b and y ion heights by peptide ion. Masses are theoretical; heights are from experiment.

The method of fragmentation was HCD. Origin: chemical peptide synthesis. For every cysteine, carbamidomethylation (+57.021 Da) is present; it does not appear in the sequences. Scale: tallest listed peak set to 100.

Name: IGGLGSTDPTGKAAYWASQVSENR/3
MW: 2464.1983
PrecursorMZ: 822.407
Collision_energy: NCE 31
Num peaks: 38
171.113 34 b2
175.119 16 y1
228.134 80 b3
289.162 29 y2
341.218 10 b4
398.240 4 b5
418.204 7 y3
505.237 54 y4
578.304 3 b13++
604.305 44 y5
695.354 2 b15++
701.346 11 b8
732.363 28 y6
755.376 5 y13++
783.887 5 y14++
819.396 100 y7
834.410 3 y15++
882.937 52 y16++
890.433 100 y8
940.450 12 y17++
990.974 5 y18++
1024.508 3 b21++
1034.490 13 y19++
1063.001 37 y20++
1076.512 64 y9
1119.543 5 y21++
1148.054 4 y22++
1155.600 4 b13
1176.564 12 y23++
1226.638 7 b14
1239.575 38 y10
1310.612 38 y11
1381.650 32 y12
1389.701 7 b15
1509.745 3 y13
1566.766 6 y14
1667.814 4 y15
1764.866 6 y16

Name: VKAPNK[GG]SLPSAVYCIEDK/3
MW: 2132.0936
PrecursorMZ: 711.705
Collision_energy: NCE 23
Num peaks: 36
147.113 2 y1
228.171 14 b2
262.140 2 y2
299.208 5 b3
376.724 2 b6++
391.182 2 y3
414.184 2 y6++
420.240 3 b7++
476.782 41 b8++
504.266 3 y4
510.303 1 b5
525.309 5 b9++
568.825 4 b10++
591.279 100 y10++
604.343 10 b11++
647.821 4 y11++
653.878 13 b12++
664.297 7 y5
735.409 3 b13++
752.441 3 b6
827.360 26 y6
839.473 6 b7
869.427 1 y14++
871.967 2 b15++
917.954 13 y15++
926.429 14 y7
936.488 2 b16++
952.557 47 b8
953.472 20 y16++
994.001 1 b17++
997.466 9 y8
1017.520 1 y17++
1084.498 12 y9
1181.551 80 y10
1207.679 1 b11
1381.667 1 y12

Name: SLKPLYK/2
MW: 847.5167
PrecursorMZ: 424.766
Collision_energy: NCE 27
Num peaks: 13
147.113 31 y1
201.123 23 b2
310.176 28 y2
324.708 19 y5++
329.218 2 b3
381.250 12 y6++
423.260 7 y3
426.271 2 b4
520.313 100 y4
539.355 12 b5
648.408 86 y5
702.419 15 b6
761.492 4 y6

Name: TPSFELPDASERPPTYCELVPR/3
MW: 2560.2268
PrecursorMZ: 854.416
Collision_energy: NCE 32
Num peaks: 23
175.119 2 y1
199.108 12 b2
272.172 5 y2
286.140 6 b3
387.202 2 y6++
433.208 5 b4
484.324 4 y4
562.251 10 b5
616.311 3 y10++
675.335 4 b6
694.361 6 y11++
802.398 3 y13++
837.917 34 y14++
887.415 1 b8
895.431 6 y15++
936.461 1 y7
943.957 100 y16++
1000.499 26 y17++
1065.020 21 y18++
1138.554 12 y19++
1182.070 22 y20++
1230.597 1 y21++
1231.614 10 y10

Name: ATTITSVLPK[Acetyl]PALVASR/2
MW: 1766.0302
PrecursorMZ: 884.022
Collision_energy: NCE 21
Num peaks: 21
333.188 3 y3
387.224 2 b4
432.257 2 y4
488.271 3 b5
490.798 2 y9++
547.340 3 y10++
575.304 2 b6
668.398 1 b13++
674.372 10 b7
690.914 2 y13++
713.430 8 y7
787.456 15 b8
884.509 11 b9
980.589 100 y9
1054.614 2 b10
1093.673 45 y10
1192.741 7 y11
1279.773 8 y12
1335.788 1 b13
1380.821 7 y13
1434.857 1 b14

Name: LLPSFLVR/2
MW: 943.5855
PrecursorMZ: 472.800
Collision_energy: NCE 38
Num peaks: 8
175.119 32 y1
227.175 9 b2
274.187 7 y2
359.716 29 y6++
387.271 11 y3
534.340 40 y4
621.372 91 y5
718.425 100 y6